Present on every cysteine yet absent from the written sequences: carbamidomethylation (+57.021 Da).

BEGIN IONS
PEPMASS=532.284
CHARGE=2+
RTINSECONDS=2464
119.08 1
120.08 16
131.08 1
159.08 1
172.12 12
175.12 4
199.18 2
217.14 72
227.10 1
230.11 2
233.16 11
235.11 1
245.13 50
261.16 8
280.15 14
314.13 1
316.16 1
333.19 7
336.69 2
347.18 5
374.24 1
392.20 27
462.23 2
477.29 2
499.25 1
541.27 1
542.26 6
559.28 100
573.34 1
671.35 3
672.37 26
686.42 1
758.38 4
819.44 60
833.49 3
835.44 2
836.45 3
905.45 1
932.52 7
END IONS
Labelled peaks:
175.12	y1 +R
333.19	y3 +SA
462.23	y4 +E
559.28	y5 +P
280.15	y5²⁺
672.37	y6 +L
336.69	y6²⁺
819.44	y7 +F
932.52	y8 +L
245.13	b2 +ML
392.20	b3 +F
316.16	y3-NH3
541.27	y5-H2O
542.26	y5-NH3
217.14	a2
131.08	internal SA-CO
159.08	internal SA
227.10	internal PE
233.16	internal LF-CO
261.16	internal LF
314.13	internal PES
374.24	internal LFL
120.08	Imm-F
Candidate peptides:
1. MLFLPESAR: 99%
Chemical formula: C48H78N12O13S
Calculated monoisotopic mass: 1062.5532 Da
Bonds covered: 7 of 8
Neutral mass: 1062.553 Da

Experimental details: Sample conditions: run type: standard. Fragmentation was carried out by HCD. Origin: chemical peptide synthesis.